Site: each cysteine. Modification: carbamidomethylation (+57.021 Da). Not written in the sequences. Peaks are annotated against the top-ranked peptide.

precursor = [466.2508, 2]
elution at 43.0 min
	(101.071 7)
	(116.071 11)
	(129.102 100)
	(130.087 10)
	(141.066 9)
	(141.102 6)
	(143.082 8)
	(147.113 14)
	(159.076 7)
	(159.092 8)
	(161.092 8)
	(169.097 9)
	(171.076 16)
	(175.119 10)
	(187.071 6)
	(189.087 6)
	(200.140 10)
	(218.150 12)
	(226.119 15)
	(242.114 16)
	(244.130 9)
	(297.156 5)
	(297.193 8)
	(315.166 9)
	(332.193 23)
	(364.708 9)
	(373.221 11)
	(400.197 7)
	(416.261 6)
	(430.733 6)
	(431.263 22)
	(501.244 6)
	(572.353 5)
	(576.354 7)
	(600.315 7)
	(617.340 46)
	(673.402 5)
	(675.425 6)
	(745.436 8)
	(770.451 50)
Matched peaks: 147.113: y1; 218.150: y2; 332.193: y3; 431.263: y4; 617.340: y5; 745.436: y6; 373.221: y6²⁺; 430.733: y7²⁺; 187.071: b2; 315.166: b3; 501.244: b4; 600.315: b5; 129.102: y1-H2O; 130.087: y1-NH3; 200.140: y2-H2O; 364.708: y6-NH3²⁺; 297.156: b3-H2O; 159.076: a2; 400.197: internal-WVN; 159.092: imm(W)
Best match: ADKWVNAK [99%]
PTMs: none
Molecular formula: C42H66N12O12
Calculated mass: 930.4923 Da
Error: -5.6 ppm
Share of listed intensity explained: 60%
Precursor neutral mass: 930.487 Da
Peptide ends: one end was not made by the enzyme

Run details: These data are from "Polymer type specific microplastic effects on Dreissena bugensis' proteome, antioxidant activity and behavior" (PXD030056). Source organism: Dreissena rostriformis bugensis. Sample conditions: material: digestive gland. The peptides result from digestion with trypsin. Instrument = Q Exactive HF-X.